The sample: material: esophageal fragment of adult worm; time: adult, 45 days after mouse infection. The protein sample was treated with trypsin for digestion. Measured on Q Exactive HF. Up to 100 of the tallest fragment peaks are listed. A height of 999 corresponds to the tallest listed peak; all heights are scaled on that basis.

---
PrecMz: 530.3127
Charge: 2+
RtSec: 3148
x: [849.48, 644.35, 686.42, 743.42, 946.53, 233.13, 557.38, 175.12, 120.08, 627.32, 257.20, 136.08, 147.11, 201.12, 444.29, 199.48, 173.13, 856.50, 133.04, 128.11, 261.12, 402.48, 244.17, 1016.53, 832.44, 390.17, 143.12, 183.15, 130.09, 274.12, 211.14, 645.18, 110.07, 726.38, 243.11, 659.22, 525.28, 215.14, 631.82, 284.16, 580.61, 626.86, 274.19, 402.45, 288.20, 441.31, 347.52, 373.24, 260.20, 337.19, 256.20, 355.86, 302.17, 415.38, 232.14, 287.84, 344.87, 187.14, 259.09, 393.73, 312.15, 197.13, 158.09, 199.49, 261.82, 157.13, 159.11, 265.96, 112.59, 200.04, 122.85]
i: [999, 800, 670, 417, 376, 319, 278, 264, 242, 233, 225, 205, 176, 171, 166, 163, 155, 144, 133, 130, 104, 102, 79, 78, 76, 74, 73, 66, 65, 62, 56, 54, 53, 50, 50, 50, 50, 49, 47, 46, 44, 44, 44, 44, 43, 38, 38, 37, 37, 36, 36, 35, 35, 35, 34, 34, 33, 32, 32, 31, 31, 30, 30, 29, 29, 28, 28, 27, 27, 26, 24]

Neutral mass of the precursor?
1058.611 Da, where the mass equals 2 times (m/z − 1.00728).

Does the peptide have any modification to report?
No modifications to list.

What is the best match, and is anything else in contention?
{"IPYEIGIVR": "99%"}

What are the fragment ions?
136.08,imm(Y)
158.09,y1-NH3
175.12,y1
183.15,a2
211.14,b2
274.19,y2
390.17,int. PYE
444.29,y4
557.38,y5
686.42,y6
849.48,y7
946.53,y8

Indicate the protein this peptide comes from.
Cation-transporting ATPase (A0A5K4F0A3), residues 576 to 584.